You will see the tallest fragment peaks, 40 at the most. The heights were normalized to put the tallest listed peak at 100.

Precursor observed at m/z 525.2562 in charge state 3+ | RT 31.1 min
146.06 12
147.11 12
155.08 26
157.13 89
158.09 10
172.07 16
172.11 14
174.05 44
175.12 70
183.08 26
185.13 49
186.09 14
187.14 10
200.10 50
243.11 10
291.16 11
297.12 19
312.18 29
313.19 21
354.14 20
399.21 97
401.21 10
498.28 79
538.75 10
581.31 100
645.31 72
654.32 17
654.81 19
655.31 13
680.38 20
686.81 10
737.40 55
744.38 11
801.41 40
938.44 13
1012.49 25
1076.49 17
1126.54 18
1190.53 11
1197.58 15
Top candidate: LAQANGW[+31.9898]GVM[+15.9949]VSHR (good, 90%)
Mods: dioxidation on W7 and oxidation on M10
Molecular formula: C66H104N22O21S
Calculated mass: 1572.7467 Da
Mass error: +0.0 ppm
Explained intensity: 80%
Bonds covered: 11 of 13
Protein: Alpha-enolase (ENO1, P06733)
Ion assignments: 175.12 -> y(1); 312.18 -> y(2); 399.21 -> y(3); 498.28 -> y(4); 645.31 -> y(5); 744.38 -> y(6); 801.41 -> y(7); 401.21 -> y(7)²⁺; 538.75 -> y(9)²⁺; 1190.53 -> y(10); 185.13 -> b(2); 313.19 -> b(3); 1076.49 -> b(10); 158.09 -> y(1)-NH3; 581.31 -> y(5)-CH4SO; 680.38 -> y(6)-CH4SO; 737.40 -> y(7)-CH4SO; 1012.49 -> y(9)-CH4SO; 1126.54 -> y(10)-CH4SO; 1197.58 -> y(11)-CH4SO; 686.81 -> y(12)-NH3²⁺; 157.13 -> a(2); 172.07 -> internal-NG; 172.11 -> internal-AQ-CO; 186.09 -> internal-AN; 200.10 -> internal-AQ; 243.11 -> internal-ANG

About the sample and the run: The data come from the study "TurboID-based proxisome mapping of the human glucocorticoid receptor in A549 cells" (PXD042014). The sample analysed here came from Homo sapiens. Doxycycline-induced TurboID-GR A549 cells biotin-labelled 2 h with ligand; RIPA lysis, streptavidin sepharose pull-down, on-bead trypsin digestion, C18 cleanup; nanoLC (Aurora C18, 90 min) Q Exactive HF, DDA top-12, label-free. Proteolytic enzyme: trypsin. The instrument in this experiment was Q Exactive HF; ions were fragmented by HCD.